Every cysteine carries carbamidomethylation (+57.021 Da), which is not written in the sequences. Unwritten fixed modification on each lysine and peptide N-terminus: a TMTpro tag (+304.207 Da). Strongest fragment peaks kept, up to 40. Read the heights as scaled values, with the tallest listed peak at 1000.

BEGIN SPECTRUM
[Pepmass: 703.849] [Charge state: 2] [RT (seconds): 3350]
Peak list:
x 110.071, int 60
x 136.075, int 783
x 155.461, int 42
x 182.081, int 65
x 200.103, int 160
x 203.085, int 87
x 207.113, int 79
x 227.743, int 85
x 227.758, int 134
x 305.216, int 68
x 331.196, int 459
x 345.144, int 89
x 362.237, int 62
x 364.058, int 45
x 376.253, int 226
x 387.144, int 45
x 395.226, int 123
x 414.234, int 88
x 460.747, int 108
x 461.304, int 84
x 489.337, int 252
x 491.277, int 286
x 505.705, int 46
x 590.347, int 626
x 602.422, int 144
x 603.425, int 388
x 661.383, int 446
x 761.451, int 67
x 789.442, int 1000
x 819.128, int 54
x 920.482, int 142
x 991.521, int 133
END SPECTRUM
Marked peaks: y1 +Y (182.081), y2 +Y (345.144), b1 +G (362.237), b2 +E (491.277), b3 +V (590.347), b4 +A (661.383), b5 +Q (789.442), b6 +M (920.482), b7 +A (991.521), a5 (761.451), internal AQ (200.103), internal MA (203.085), imm. Y (136.075), whole tag (305.216)
Best match: GEVAQMAAYY, 0.99
Molecular formula: C57[13C]7H96N12[15N]2O19S; Theoretical neutral mass: 1405.6872 Da; Bonds covered: 9 of 9; Protein match: Replication factor C subunit 3 (RFC3, P40938); Organism: Homo sapiens; Residues whose order the peaks leave open: none

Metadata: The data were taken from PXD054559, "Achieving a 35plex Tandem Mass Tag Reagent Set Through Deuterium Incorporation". organism=Homo sapiens. Sample conditions: material: cells. Proteins were proteolysed with trypsin. Fragmented by HCD.